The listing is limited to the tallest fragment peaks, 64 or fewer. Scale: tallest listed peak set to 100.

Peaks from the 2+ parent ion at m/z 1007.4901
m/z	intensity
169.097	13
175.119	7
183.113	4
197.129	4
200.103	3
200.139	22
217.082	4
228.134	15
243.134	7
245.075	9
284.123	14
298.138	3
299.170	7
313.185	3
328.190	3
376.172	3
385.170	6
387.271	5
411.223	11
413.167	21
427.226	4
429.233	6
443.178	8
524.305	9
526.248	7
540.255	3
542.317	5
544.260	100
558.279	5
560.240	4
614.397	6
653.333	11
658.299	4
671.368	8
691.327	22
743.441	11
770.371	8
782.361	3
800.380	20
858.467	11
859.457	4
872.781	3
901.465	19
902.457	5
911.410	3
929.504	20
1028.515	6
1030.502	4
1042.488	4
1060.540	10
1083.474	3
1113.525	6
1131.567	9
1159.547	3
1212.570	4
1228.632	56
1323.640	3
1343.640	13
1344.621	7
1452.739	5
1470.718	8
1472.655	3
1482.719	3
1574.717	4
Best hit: LDVTIEPSEEPLFPADEL [strong]
Modified residues: none; Formula: C91H140N18O33; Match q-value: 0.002; From protein: Methylcrotonoyl-CoA carboxylase beta chain, mitochondrial (MCCC2, Q9HCC0); Location: 300-317; Protein's organism: Homo sapiens; Observed mass: 2012.966 Da; Termini: one end was not made by the enzyme; Residues whose order the peaks leave open: L1-V3, P7-S8, P11-L12, P14-A15, D16-L18
What each peak is:
243.134 y2-H2O
284.123 internal PAD
328.190 b3
376.172 y3
411.223 b4-H2O
413.167 internal PADE
429.233 b4
443.178 internal EPSE
524.305 b5-H2O
526.248 y5-H2O
542.317 b5
544.260 y5
671.368 b6
691.327 y6
901.465 y8
1030.502 y9
1113.525 b10
1159.547 y10
1343.640 y12
1452.739 b13-H2O
1470.718 b13
1472.655 y13

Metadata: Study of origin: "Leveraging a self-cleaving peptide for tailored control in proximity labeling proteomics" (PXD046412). The analysed material came from Homo sapiens. Peptides were produced with trypsin as the protease. The data come from Q Exactive HF. Where isotope peaks gave a fragment's charge, it was converted to its singly charged m/z.